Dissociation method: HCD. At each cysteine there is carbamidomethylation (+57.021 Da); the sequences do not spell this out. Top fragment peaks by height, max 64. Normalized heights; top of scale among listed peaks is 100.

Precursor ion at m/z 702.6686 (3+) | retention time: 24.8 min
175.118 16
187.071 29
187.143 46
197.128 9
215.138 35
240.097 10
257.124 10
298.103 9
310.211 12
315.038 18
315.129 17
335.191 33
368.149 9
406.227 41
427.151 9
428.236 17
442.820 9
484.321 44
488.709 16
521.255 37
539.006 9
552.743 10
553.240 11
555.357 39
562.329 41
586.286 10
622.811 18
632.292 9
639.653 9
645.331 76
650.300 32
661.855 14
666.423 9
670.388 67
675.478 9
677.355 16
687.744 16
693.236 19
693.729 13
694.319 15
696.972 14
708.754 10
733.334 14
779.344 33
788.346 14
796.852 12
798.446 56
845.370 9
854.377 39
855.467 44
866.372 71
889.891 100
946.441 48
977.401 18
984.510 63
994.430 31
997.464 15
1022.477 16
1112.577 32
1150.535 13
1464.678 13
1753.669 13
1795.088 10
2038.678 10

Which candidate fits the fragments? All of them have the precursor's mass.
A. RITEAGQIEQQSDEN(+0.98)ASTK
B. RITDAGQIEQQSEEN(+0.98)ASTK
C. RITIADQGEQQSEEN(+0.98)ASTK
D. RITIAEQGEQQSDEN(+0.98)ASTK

C
Ion types: b and y; matched: 4 for A, 11 for B, 15 for C and 6 for D.

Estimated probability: 99%
Assignments: int. AD (187.071), int. IT-CO (187.143), int. IT-H2O (197.128), int. IT (215.138), int. QQ (257.124), int. ADQ (315.129), y3+ (335.191), y4+ (406.227), b8++ (428.236), b4+ (484.321), y9-H2O++ (488.709), y5+ (521.255), y10-H2O++ (552.743), y10-NH3++ (553.240), b5+ (555.357), y6-H2O+ (632.292), y6+ (650.300), b6+ (670.388), y7+ (779.344), b7+ (798.446), b8+ (855.467), y8+ (866.372), y9-NH3+ (977.401), b9+ (984.510), y9+ (994.430), b10+ (1112.577)